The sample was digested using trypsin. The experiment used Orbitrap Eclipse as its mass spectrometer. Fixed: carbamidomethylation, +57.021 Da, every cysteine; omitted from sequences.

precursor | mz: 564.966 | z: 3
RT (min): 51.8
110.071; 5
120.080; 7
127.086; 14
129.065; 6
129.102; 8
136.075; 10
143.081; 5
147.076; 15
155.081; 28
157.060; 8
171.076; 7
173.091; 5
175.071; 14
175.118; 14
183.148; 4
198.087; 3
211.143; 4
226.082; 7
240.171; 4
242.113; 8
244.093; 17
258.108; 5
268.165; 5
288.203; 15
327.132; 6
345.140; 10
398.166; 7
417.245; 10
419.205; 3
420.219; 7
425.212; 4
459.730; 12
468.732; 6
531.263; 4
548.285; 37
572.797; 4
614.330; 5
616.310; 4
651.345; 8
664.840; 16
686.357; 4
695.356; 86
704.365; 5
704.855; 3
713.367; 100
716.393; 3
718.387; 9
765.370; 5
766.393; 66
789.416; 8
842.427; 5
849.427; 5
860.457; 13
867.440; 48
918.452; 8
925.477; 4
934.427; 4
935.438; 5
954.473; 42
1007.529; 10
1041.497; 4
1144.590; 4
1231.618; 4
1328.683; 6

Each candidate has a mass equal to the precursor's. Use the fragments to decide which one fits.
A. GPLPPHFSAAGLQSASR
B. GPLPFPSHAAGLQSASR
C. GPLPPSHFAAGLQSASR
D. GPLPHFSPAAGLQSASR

C, peptide GPLPPSHFAAGLQSASR.

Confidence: near certain, 99%
Peak identities:
mz,ion
175.12,y1 +R
420.22,y4 +SAS
548.29,y5 +Q
718.39,y7 +GL
789.42,y8 +A
860.46,y9 +A
1007.53,y10 +F
1144.59,y11 +H
572.80,y11^2
1231.62,y12 +S
616.31,y12^2
1328.68,y13 +P
664.84,y13^2
713.37,y14^2 +P
155.08,b2 +GP
268.17,b3 +L
686.36,b7
531.26,y5-NH3
704.37,y14-H2O^2
704.86,y14-NH3^2
127.09,a2
240.17,a3
419.21,internal PPSH
110.07,imm(H)
120.08,imm(F)